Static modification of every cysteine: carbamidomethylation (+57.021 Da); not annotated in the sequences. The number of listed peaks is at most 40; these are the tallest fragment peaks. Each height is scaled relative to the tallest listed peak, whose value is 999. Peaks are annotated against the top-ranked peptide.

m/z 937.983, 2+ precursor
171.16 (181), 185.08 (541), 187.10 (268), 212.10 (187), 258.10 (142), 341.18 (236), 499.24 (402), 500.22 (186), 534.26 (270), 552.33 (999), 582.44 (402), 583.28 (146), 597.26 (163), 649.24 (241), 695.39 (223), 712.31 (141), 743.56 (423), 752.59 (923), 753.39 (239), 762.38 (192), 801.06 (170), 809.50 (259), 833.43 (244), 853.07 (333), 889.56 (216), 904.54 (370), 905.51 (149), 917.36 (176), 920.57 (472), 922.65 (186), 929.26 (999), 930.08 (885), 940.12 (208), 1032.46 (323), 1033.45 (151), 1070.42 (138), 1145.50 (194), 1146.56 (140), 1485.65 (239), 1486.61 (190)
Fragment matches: 185.08 = y1 | 552.33 = y4 | 922.65 = y8 | 582.44 = y10^2 | 752.59 = y13^2 | 809.50 = y14^2 | 853.07 = y15^2 | 171.16 = b2 | 258.10 = b3 | 712.31 = b7 | 534.26 = y4-H2O | 649.24 = y5-H2O | 762.38 = y6-H2O | 833.43 = y7-H2O | 1145.50 = y10-H2O | 1485.65 = y13-H2O | 743.56 = y13-H2O^2 | 695.39 = b7-NH3 | 929.26 = p-H2O^2 | 1146.56 = y10-H2O isotope | 1486.61 = y13-H2O isotope
Leading candidate: GLSNPNELQAAIDSNR(+10.01)R(+10.01)
ID confidence: near certain, 99%
PTMs: a heavy SILAC label on R16 and a heavy SILAC label on R17
Monoisotopic mass: 1873.9509 Da
Explained intensity: 59%
From protein: AT-rich interactive domain-containing protein 3A (ARID3A, Q99856)
Protein positions: 331-347
Observed mass: 1873.951 Da
Residues whose order the peaks leave open: G1-L2, P5-E7, L8-Q9, A10-D13, S14-R16

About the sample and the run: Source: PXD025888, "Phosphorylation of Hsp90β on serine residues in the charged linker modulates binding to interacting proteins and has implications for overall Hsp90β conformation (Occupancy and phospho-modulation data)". Sample from Homo sapiens. The peptides were measured on Orbitrap Fusion. MS2 resolution: low (0.5 m/z tolerance).